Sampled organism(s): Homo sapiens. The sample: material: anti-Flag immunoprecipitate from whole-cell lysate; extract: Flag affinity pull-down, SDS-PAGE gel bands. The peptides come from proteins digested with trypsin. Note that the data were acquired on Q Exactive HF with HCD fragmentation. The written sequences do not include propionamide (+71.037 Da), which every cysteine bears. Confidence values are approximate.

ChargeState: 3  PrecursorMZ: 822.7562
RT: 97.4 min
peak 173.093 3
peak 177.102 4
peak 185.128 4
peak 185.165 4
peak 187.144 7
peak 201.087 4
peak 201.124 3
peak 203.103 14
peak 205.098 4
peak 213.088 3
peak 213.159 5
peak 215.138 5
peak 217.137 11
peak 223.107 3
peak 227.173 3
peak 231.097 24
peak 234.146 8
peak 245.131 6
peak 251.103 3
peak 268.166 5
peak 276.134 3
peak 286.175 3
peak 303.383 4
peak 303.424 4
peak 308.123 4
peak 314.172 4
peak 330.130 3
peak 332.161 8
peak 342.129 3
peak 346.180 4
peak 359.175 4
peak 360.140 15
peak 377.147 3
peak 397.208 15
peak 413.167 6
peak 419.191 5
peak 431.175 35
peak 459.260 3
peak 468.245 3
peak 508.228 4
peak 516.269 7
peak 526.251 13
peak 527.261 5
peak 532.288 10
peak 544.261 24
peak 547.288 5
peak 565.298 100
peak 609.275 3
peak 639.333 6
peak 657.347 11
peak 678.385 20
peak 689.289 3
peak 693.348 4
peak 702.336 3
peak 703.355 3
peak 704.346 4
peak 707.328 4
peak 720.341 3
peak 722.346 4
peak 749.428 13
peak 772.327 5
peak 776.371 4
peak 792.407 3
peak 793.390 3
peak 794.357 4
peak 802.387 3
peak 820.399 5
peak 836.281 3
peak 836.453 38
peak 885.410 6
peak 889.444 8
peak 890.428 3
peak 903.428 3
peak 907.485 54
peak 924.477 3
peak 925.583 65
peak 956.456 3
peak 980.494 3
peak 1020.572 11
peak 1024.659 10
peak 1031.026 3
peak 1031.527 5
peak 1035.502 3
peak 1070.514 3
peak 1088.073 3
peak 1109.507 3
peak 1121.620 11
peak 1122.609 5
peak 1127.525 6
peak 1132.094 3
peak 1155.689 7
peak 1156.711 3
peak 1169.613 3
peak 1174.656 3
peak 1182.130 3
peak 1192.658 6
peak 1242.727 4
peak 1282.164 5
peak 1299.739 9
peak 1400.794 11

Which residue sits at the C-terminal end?
That is lysine (K).

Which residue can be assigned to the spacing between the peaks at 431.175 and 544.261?
Gap of 113.086 observed, consistent with residue mass 113.084 for leucine or isoleucine (L/I).

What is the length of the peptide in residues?
23 amino acid residues.

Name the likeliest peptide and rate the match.
TEEAIIYSYGFATIASAIPAYSK
Conf.: high, 99%

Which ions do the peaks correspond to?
[(173.09, "internal AT"), (177.10, "internal GF-28"), (185.13, "internal AI"), (187.14, "internal TI-28"), (201.09, "internal EA"), (203.10, "a2"), (205.10, "internal GF"), (213.09, "b2-18"), (215.14, "internal TI"), (223.11, "internal YS-28"), (227.17, "internal II"), (231.10, "b2"), (234.15, "y2"), (251.10, "internal YS"), (268.17, "internal ATI-18"), (276.13, "internal GFA"), (286.18, "internal ATI"), (308.12, "internal SYG"), (314.17, "internal EAI"), (330.13, "internal EEA"), (332.16, "internal PAY"), (342.13, "b3-18"), (360.14, "b3"), (397.21, "y3"), (413.17, "b4-18"), (419.19, "internal PAYS"), (431.18, "b4"), (468.25, "y4"), (516.27, "a5"), (526.25, "b5-18"), (544.26, "b5"), (547.29, "y5-18"), (565.30, "y5"), (639.33, "b6-18"), (657.35, "b6"), (678.39, "y6"), (836.45, "y8"), (907.49, "y9"), (1020.57, "y10"), (1109.51, "b10-18"), (1121.62, "y11"), (1127.53, "b10"), (1174.66, "y12-18"), (1192.66, "y12")]

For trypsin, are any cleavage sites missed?
The peptide contains none.

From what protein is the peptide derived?
Serine palmitoyltransferase 1 (SPTLC1, O15269), residues 158 to 180.

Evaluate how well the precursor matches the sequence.
Computed m/z 822.7528, giving +4.1 ppm error.

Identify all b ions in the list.
b2, b3, b4, b5, b6 and b10.